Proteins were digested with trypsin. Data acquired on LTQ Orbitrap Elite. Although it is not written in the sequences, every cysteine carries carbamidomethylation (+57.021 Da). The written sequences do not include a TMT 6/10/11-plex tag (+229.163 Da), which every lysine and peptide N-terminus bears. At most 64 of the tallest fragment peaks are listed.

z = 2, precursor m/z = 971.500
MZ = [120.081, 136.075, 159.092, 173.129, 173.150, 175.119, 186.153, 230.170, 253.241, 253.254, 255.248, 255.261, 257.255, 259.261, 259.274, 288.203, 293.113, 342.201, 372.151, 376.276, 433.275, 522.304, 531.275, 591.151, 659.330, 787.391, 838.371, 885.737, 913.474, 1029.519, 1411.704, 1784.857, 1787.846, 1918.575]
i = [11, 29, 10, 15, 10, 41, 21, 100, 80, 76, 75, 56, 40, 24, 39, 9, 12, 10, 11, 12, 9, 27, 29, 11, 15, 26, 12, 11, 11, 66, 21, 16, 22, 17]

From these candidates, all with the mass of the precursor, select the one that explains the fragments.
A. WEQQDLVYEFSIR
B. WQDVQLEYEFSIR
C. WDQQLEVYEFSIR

Answer: C (WDQQLEVYEFSIR). Matched b and y ions by option: 5 for A, 4 for B and 9 for C.

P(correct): 99%
Ions assigned: 230.170 tag ion; 1029.519 b6; 175.119 y1; 531.275 b2; 136.075 imm. Y; 522.304 y4; 787.391 b4; 1411.704 y11; 659.330 b3; 913.474 y7; 120.081 imm. F; 372.151 int. DQQ; 159.092 imm. W; 342.201 int. LEV; 288.203 y2